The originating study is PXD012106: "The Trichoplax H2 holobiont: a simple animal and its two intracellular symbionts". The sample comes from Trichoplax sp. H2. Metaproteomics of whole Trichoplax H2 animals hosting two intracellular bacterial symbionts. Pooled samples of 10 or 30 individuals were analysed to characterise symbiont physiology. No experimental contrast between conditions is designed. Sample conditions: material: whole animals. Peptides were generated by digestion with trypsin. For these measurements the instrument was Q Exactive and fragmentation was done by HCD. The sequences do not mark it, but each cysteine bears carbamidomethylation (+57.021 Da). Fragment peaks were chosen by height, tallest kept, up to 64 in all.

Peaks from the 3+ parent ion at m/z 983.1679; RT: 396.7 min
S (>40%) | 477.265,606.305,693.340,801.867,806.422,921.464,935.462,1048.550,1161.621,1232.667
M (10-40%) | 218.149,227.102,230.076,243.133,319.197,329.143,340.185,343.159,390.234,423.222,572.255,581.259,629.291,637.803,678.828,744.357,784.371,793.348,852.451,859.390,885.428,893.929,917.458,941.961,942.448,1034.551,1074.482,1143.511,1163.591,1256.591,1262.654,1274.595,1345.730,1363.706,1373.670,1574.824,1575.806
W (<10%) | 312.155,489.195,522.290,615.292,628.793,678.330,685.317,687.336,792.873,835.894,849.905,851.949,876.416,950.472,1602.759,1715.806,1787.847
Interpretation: SIVHSAYDSNSLVNDIALLELSESATAK (0.99)
Modifications: none
Elemental formula: C127H207N33O47
Share of listed intensity explained: 75%
Backbone bonds with an ion: 17 of 27
Source protein: Peptidase S1 domain-containing protein (TRIADDRAFT_20634, B3RP99)
Position in protein: 85-112
Neutral mass: 2946.482 Da
Fragment ions: 218.15: y2 | 230.08: int(ND) | 243.13: int(LE) | 319.20: y3 | 329.14: int(VND) | 343.16: int(NDI) | 390.23: y4 | 477.27: y5 | 572.26: b11-H2O++ | 581.26: b11++ | 606.31: y6 | 628.79: b12-H2O++ | 629.29: b12-NH3++ | 637.80: b12++ | 678.33: b13-H2O++ | 678.83: b13-NH3++ | 687.34: b13++ | 693.34: y7 | 744.36: b14++ | 792.87: b15-H2O++ | 793.35: b15-NH3++ | 801.87: b15++ | 806.42: y8 | 849.91: b16-NH3++ | 885.43: b17-NH3++ | 893.93: b17++ | 917.46: y9-H2O | 935.46: y9 | 941.96: b18-NH3++ | 950.47: b18++ | 1048.55: y10 | 1074.48: b10 | 1143.51: b11-H2O | 1161.62: y11 | 1232.67: y12 | 1256.59: b12-H2O | 1274.60: b12 | 1373.67: b13 | 1574.82: y15 | 1715.81: b16